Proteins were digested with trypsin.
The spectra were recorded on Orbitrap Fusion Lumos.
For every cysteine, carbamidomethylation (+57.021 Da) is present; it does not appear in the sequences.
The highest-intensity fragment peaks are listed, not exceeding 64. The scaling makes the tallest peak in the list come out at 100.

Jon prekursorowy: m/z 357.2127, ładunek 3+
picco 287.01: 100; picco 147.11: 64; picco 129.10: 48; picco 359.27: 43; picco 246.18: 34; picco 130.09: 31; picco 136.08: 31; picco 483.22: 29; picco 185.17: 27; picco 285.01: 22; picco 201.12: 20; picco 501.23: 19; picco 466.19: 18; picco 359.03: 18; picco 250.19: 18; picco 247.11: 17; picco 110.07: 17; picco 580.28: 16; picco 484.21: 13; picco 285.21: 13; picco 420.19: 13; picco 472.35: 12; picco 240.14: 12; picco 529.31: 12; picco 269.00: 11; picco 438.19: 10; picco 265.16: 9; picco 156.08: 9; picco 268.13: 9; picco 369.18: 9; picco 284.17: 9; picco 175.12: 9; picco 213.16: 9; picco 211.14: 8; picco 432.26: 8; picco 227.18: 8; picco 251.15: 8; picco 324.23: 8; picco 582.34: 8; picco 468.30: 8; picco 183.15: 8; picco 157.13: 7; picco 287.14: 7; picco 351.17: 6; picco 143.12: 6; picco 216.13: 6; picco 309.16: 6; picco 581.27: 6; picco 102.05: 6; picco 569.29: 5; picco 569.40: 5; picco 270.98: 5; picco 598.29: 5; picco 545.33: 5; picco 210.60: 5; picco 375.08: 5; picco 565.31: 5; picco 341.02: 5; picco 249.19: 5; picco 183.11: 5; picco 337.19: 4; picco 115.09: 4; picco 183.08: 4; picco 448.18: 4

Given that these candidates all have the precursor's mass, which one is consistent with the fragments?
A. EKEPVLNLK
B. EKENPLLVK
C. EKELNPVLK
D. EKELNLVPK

Candidate B, EKENPLLVK. Match counts for b and y ions: 1 for A, 8 for B, 2 for C and 1 for D.

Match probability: 99%
Ions assigned:
| m/z | ion |
|---|---|
| 102.05 | a1 |
| 129.10 | y1-H2O |
| 130.09 | y1-NH3 |
| 147.11 | y1 |
| 240.14 | b2-H2O |
| 246.18 | y2 |
| 285.21 | y5 2+ |
| 324.23 | int(PLL) |
| 359.27 | y3 |
| 369.18 | b3-H2O |
| 472.35 | y4 |
| 483.22 | b4-H2O |
| 484.21 | b4-NH3 |
| 501.23 | b4 |
| 569.40 | y5 |
| 580.28 | b5-H2O |
| 598.29 | b5 |